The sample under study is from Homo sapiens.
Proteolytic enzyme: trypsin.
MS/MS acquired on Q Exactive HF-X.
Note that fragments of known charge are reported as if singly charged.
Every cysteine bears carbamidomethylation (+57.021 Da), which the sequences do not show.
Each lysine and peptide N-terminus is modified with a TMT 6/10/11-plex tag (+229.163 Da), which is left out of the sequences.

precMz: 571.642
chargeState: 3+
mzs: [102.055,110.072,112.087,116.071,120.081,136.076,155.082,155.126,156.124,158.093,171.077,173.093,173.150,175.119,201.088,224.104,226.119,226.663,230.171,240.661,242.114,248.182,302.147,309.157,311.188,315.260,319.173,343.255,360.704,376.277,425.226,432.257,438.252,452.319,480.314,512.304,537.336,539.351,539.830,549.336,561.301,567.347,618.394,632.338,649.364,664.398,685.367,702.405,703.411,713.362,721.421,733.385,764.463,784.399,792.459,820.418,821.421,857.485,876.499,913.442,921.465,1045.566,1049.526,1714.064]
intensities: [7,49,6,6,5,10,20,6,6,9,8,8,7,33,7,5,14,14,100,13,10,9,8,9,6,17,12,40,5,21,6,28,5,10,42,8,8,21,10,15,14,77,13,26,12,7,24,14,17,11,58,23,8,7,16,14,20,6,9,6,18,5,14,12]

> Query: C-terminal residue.
Arginine [R].

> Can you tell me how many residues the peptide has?
15 residues long.

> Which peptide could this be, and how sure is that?
LHSPGATSTAELGSR [near certain, 99%]

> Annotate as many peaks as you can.
230.171 = cleaved tag, 567.347 = b3, 721.421 = b5, 110.072 = imm(H), 480.314 = b2, 343.255 = b1, 175.119 = y1, 432.257 = y4, 632.338 = y6, 733.385 = y7, 539.351 = a3, 155.082 = internal-PG, 921.465 = y9, 315.260 = a1, 703.411 = b5-H2O, 792.459 = b6, 549.336 = b3-H2O, 1049.526 = y11, 561.301 = y5, 820.418 = y8, 226.119 = internal-PGA, 240.661 = b2++, 319.173 = y3, 452.319 = a2, 242.114 = internal-SPG, 158.093 = y1-NH3, 764.463 = a6, 173.093 = internal-AT, 302.147 = y3-NH3, 102.055 = imm(E), 201.088 = internal-AE, 664.398 = b4, 112.087 = imm(R-NH3), 224.104 = internal-SPG-H2O, 438.252 = b7-H2O++

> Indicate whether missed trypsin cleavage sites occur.
No.

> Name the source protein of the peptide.
Centrosome-associated protein CEP250 (CEP250, Q9BV73), residues 2227 to 2241.

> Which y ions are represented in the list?
y1, y3, y4, y5, y6, y7, y8, y9 and y11.

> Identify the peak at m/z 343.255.
The peak at m/z 343.255 is assigned to b1, which represents the first residue (L), charge 1+.